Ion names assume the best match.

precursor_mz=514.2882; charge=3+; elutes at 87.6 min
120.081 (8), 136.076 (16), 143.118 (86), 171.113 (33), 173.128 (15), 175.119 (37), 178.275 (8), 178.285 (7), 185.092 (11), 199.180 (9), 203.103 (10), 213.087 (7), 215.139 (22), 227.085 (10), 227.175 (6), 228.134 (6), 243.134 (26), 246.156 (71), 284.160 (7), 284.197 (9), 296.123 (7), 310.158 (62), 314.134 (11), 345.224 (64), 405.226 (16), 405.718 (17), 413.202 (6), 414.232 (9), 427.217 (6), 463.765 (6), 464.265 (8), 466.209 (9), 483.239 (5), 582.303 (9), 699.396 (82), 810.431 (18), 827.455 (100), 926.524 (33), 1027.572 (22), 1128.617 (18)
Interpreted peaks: 175.119 [y1 +R], 246.156 [y2 +A], 345.224 [y3 +V], 699.396 [y4 +K[+226.0776]], 827.455 [y5 +Q], 414.232 [y5++], 926.524 [y6 +V], 463.765 [y6++], 1027.572 [y7 +T], 1128.617 [y8 +T], 171.113 [b2 +GL], 284.197 [b3 +L], 810.431 [y5-NH3], 405.718 [y5-NH3++], 143.118 [a2], 185.092 [int(TT-H2O)], 199.180 [int(LL-CO)], 203.103 [int(TT)], 215.139 [int(LE-CO)], 227.175 [int(LL)], 228.134 [int(VQ)], 243.134 [int(LE)], 483.239 [int(QK[+226.0776])], 582.303 [int(VQK[+226.0776])]
Best match: GLLETTVQK[+226.0776]VAR, probability 90%
Mods: biotinylation on K9
Theoretical neutral mass: 1539.8443 Da
Precursor mass error: -1.0 ppm
Backbone bonds with an ion: 10 of 11
Protein match: U4/U6.U5 tri-snRNP-associated protein 1 (Sart1, Q9Z315)
Protein positions: 655-666

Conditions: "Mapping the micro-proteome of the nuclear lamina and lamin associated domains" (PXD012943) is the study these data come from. The biological material was derived from Mus musculus. The digestion used trypsin. The measurements used LTQ Orbitrap as the mass spectrometer and HCD for fragmentation.